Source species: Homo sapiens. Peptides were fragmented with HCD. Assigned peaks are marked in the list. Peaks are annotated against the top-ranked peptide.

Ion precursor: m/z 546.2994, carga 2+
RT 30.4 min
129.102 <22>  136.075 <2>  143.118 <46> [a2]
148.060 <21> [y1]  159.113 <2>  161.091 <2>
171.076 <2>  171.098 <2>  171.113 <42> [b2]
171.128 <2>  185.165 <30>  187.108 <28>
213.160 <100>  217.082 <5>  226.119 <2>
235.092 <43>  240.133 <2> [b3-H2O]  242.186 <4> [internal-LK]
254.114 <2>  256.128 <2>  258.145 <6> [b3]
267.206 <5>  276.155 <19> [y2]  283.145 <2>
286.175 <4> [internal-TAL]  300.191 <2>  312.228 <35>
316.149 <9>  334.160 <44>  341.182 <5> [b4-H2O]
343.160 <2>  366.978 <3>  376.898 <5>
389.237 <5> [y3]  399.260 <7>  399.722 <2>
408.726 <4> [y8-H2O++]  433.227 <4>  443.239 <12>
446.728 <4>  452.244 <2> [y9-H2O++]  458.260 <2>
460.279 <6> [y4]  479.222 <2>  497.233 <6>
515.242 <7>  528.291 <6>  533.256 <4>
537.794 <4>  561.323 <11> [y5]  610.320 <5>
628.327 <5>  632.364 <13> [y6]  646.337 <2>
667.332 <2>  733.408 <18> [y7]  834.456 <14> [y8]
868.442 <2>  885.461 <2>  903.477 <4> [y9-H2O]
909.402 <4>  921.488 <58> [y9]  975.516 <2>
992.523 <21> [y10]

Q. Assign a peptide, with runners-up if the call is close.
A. VASTTATALKE, secure, 99%